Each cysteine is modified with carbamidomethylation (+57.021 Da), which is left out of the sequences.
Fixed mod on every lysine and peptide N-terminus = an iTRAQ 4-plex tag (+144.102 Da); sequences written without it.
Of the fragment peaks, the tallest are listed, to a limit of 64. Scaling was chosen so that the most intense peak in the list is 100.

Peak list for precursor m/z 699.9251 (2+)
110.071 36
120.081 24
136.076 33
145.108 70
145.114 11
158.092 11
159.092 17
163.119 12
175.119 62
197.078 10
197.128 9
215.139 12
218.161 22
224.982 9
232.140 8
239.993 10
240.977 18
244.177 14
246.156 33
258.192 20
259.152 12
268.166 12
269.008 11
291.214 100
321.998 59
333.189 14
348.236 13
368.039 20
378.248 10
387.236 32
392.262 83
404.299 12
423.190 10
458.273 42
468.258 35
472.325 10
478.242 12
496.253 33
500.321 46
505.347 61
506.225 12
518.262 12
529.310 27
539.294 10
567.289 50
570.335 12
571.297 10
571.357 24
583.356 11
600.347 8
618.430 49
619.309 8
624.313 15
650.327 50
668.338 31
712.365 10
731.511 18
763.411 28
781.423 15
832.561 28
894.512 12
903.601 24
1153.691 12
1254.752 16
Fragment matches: y1 291.21, y2 392.26, y3 505.35, y4 618.43, y5 731.51, y6 832.56, y7 903.60, y9 1153.69, b1 246.16, b2 333.19, b3 496.25, b4 567.29, b5 668.34, b6 781.42, b7 894.51, b3-H2O 478.24, b5-H2O 650.33, b6-H2O 763.41, a1 218.16, a3 468.26, a4 539.29, internal TI-H2O 197.13, internal TI 215.14, internal SYAT 423.19, imm Y 136.08, whole tag 145.11
Interpretation: TSYATIILTK
How sure: 0.99
Alternative assignments: none close
Mods: only the fixed ones | Elemental formula: C59[13C]6H111N13[15N]2O18 | Calculated monoisotopic mass: 1397.8374 Da | Precursor mass error: -1.2 ppm | Share of listed intensity explained: 55% | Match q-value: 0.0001 | Protein: Microsomal glutathione S-transferase 1 (Mgst1, Q91VS7) | Taxon: Mus musculus | Neutral mass: 1397.836 Da

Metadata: The analysed material came from Mus musculus. Sample details: material: sperm; itraq mix: Cmtm4 knockout and wild type. Protease used: trypsin. Acquired on Q Exactive.